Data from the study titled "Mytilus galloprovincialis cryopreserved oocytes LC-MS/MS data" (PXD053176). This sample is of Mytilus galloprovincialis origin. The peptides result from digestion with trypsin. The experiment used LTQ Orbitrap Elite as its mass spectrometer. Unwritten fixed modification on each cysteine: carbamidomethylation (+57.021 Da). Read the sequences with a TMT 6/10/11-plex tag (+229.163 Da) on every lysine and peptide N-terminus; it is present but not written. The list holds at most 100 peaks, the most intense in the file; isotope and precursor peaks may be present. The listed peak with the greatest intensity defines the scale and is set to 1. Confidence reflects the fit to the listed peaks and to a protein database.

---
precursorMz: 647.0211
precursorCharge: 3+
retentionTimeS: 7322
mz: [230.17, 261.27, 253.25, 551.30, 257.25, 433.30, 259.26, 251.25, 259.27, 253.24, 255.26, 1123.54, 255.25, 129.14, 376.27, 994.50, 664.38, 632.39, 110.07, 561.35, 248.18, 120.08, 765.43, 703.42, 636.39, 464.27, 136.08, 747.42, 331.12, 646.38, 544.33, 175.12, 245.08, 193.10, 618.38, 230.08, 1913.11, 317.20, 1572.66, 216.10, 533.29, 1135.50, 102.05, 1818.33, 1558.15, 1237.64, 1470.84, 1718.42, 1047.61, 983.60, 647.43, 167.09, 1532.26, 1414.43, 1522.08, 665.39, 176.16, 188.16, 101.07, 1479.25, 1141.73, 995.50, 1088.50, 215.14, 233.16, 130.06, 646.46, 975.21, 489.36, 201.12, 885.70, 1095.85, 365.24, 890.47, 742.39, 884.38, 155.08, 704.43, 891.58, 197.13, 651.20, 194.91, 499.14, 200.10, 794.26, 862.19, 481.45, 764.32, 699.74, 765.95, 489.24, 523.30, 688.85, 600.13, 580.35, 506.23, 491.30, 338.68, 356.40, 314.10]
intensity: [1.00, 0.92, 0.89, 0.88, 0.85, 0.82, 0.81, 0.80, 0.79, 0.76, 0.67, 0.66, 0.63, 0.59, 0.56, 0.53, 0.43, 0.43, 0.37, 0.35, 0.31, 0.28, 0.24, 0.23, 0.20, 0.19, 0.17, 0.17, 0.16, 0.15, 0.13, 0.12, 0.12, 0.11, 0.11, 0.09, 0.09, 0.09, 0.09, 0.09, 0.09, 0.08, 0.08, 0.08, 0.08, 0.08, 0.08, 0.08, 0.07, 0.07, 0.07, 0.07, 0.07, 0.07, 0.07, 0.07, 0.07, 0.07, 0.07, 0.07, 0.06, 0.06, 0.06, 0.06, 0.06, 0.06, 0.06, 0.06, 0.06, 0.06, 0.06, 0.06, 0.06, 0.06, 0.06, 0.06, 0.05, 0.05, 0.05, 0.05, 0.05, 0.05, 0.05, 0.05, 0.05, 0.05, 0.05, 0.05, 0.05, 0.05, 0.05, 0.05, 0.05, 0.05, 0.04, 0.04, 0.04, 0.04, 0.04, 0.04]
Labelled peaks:
m/z 376.27: y1 +K
m/z 433.30: y2 +G
m/z 561.35: y3 +Q
m/z 632.39: y4 +A
m/z 703.42: y5 +A
m/z 317.20: b1 +S
m/z 464.27: b2 +F
m/z 551.30: b3 +S
m/z 664.38: b4 +I
m/z 765.43: b5 +T
m/z 994.50: b7 +ND
m/z 1123.54: b8 +E
m/z 544.33: y3-17
m/z 533.29: b3-18
m/z 747.42: b5-18
m/z 523.30: a3
m/z 636.39: a4
m/z 331.12: int(TND)
m/z 101.07: Q immonium
m/z 102.05: E immonium
m/z 120.08: F immonium
m/z 230.17: tag ion
m/z 129.14: reporter ion
m/z 665.39: b4 isotope
m/z 704.43: y5 isotope
m/z 995.50: b7 isotope
Call: SFSITNDELAAQGK - almost certain
Molecular formula: C79[13C]8H141N19[15N]2O28
Theoretical neutral mass: 1938.0464 Da
From protein: Transmembrane protein 214 (MGAL_10B007178, A0A8B6EA93)
Taxon: Mytilus galloprovincialis